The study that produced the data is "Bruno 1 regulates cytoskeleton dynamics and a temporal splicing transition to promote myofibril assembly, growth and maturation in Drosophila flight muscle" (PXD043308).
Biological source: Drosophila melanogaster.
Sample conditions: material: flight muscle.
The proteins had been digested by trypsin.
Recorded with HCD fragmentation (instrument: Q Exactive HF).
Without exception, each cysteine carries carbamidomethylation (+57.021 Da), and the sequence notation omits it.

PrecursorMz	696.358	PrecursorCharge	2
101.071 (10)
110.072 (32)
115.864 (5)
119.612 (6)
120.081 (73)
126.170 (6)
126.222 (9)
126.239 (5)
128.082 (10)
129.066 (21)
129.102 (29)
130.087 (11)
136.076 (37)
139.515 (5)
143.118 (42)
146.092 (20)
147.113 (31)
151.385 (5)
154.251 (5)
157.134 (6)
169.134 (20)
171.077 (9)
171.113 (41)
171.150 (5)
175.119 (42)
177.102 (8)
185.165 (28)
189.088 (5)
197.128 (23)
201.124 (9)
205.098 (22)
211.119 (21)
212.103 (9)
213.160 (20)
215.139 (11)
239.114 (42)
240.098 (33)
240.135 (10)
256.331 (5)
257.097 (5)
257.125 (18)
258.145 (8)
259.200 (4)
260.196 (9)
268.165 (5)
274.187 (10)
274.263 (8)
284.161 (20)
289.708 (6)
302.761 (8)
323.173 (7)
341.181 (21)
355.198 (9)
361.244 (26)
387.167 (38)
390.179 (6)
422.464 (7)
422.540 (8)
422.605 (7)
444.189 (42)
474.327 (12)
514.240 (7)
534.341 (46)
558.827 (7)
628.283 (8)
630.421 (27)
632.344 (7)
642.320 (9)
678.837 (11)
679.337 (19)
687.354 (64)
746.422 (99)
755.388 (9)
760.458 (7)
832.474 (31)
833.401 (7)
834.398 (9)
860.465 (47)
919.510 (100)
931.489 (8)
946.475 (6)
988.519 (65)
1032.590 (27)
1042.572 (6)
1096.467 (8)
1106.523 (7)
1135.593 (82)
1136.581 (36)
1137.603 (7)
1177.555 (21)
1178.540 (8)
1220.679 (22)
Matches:
1) QQFGANPDFIVR: very strong
Matched intensity: 47%
Cleavages seen: 8 of 11
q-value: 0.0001
Protein match: GH11113p (Galk, Q95U34)
Protein positions: 43-54
Observed mass: 1390.701 Da
Order not fixed by the main ion series: P7-D8, F9-I10
Fragment annotation: [(175.119, "y1"), (274.187, "y2"), (534.341, "y4"), (746.422, "y6"), (860.465, "y7"), (931.489, "y8"), (988.519, "y9"), (1135.593, "y10"), (257.125, "b2"), (632.344, "y5-NH3"), (239.114, "b2-H2O"), (240.098, "b2-NH3"), (387.167, "b3-NH3"), (444.189, "b4-NH3"), (514.240, "b5-H2O"), (628.283, "b6-H2O"), (101.071, "a1"), (687.354, "precursor-H2O++"), (129.066, "int. GA"), (177.102, "int. FG-CO"), (185.165, "int. IV-CO"), (205.098, "int. FG"), (212.103, "int. NP"), (213.160, "int. IV"), (390.179, "int. FGAN"), (120.081, "immonium F")]
Probable co-eluting peptide: VASTLSSDGVLTIK/2 at m/z 695.89, with y1 147.113, b2 171.113, b3 258.145, y2 260.196, y3 361.244, y4 474.327, y6 630.421, y8 832.474, y9 919.510, y10 1032.590, y12 1220.679